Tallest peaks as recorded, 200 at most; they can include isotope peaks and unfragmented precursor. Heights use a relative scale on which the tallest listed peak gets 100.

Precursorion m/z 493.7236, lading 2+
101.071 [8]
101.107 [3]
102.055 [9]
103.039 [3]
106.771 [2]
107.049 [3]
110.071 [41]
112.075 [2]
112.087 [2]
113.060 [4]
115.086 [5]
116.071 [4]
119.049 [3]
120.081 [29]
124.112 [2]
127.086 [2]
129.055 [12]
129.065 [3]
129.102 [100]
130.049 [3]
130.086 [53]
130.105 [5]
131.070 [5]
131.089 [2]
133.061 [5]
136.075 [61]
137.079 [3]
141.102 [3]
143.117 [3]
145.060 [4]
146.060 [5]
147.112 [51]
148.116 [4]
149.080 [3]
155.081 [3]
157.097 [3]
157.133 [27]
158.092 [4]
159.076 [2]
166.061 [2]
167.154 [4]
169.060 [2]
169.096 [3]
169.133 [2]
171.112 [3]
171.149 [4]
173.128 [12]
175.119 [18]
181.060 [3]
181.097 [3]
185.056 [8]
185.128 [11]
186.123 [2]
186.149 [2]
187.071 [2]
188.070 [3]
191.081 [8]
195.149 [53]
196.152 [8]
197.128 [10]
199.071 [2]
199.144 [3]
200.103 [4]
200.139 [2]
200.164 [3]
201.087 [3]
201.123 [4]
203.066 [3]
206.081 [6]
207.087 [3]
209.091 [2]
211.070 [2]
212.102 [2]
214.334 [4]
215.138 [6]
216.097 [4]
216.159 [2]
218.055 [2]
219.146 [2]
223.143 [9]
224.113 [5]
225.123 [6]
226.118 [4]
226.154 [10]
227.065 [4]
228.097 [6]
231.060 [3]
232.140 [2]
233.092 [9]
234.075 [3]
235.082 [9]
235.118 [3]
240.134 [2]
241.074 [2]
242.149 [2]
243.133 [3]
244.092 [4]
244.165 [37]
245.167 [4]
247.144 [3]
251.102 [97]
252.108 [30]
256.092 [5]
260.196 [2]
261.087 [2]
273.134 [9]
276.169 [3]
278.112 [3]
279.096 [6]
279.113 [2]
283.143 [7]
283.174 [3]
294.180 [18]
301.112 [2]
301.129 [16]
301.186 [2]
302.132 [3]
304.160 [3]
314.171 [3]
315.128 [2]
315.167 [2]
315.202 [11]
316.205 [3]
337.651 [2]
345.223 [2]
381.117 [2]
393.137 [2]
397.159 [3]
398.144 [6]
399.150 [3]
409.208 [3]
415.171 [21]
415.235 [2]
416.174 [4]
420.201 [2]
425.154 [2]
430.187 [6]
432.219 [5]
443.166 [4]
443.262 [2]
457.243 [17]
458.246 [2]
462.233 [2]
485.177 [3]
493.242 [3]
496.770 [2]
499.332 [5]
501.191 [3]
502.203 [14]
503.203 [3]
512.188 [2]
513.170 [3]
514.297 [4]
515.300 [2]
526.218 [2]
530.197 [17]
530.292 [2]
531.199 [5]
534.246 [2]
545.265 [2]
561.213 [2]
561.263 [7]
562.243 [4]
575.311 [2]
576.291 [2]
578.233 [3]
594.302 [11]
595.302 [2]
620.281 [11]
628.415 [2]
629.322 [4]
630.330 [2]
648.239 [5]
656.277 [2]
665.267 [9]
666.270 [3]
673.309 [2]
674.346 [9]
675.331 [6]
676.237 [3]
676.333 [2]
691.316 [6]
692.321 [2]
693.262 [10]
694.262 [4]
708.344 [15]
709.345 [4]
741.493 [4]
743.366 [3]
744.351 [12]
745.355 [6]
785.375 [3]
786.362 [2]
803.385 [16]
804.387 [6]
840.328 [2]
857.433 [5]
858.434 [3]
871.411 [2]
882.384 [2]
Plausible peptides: {"DYNHYFK": "99%"}
Molecular formula: C47H59N11O13
Calculated mass: 985.4294 Da
Error: +3.3 ppm
Cleavages seen: 6 of 6
From protein: Keratin, type I cytoskeletal 19 (Krt19, P19001)
Location: 129-135
Taxon: Mus musculus
Neutral mass: 985.433 Da
Residues the ladder does not order: none
Matched peaks:
- 147.112: y1
- 294.180: y2
- 457.243: y3
- 594.302: y4
- 708.344: y5
- 871.411: y6
- 279.096: b2
- 393.137: b3
- 530.197: b4
- 693.262: b5
- 840.328: b6
- 129.102: y1-H2O
- 130.086: y1-NH3
- 276.169: y2-H2O
- 576.291: y4-H2O
- 691.316: y5-NH3
- 261.087: b2-H2O
- 512.188: b4-H2O
- 513.170: b4-NH3
- 676.237: b5-NH3
- 251.102: a2
- 502.203: a4
- 665.267: a5
- 415.171: internal YNH
- 562.243: internal NHYF
- 578.233: internal YNHY
- 101.107: imm K
- 110.071: imm H
- 120.081: imm F
- 136.075: imm Y
- 130.105: y1-H2O M+1
- 131.089: y1-NH3 M+1
- 137.079: imm Y M+1
- 148.116: y1 M+1
- 252.108: a2 M+1
- 416.174: internal YNH M+1
- 458.246: y3 M+1
- 503.203: a4 M+1
- 531.199: b4 M+1
- 595.302: y4 M+1
- 666.270: a5 M+1
- 692.321: y5-NH3 M+1
- 694.262: b5 M+1
- 709.345: y5 M+1

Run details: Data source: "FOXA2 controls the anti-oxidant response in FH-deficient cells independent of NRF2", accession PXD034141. The sample comes from Mus musculus. Experimental condition: strain: Fh1fl/fl cell line; material: cells; genotype: wild type (Fh1 floxed); time: 48 hours culture; extract: RIME immunoprecipitation, on-bead tryptic digest. enzyme=trypsin. Acquired on Q Exactive HF with HCD.